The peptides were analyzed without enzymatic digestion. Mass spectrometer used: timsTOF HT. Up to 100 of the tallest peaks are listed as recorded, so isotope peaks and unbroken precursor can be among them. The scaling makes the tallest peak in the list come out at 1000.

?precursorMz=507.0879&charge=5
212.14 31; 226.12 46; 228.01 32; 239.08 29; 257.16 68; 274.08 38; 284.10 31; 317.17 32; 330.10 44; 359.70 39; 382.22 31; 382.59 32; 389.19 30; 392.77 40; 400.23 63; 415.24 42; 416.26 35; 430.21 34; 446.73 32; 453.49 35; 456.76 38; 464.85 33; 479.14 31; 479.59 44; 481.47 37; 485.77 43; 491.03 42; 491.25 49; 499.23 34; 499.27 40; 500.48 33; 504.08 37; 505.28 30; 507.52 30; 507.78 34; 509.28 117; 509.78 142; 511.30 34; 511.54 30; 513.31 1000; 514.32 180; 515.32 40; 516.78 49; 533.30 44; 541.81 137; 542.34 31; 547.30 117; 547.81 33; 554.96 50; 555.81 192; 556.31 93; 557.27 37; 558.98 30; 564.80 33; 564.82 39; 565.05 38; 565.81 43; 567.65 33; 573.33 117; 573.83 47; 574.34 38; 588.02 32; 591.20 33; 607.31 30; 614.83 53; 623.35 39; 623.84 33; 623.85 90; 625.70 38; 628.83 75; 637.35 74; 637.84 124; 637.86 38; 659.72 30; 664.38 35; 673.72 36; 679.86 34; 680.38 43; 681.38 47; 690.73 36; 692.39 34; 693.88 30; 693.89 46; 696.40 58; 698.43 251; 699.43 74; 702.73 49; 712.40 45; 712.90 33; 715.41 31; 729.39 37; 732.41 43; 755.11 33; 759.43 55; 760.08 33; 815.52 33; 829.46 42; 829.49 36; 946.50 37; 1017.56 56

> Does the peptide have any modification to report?
No reportable modification.

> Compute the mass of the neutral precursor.
From (m/z − 1.00728) × 5 we get 2530.403 Da.

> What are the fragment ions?
* 226.12 = b2-NH3
* 257.16 = y4++
* 415.24 = y7++
* 416.26 = y3
* 456.76 = y8-H2O++
* 481.47 = y20^5
* 499.27 = b8++
* 509.28 = y9++
* 509.78 = y9++ M+1
* 513.31 = y4
* 514.32 = y4 M+1
* 515.32 = y4 M+2
* 547.30 = b9-NH3++
* 547.81 = b9-NH3++ M+1
* 555.81 = b9++
* 556.31 = b9++ M+1
* 557.27 = b4
* 564.82 = y10-NH3++
* 573.33 = y10++
* 588.02 = y15+++
* 628.83 = b10-NH3++
* 637.35 = b10++
* 693.89 = b11++
* 698.43 = y6
* 699.43 = y6 M+1
* 759.43 = y13-NH3++
* 829.46 = y7
* 1017.56 = y9

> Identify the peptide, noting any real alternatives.
* KNWQNVRALYIKSTMGKPQRL (very high)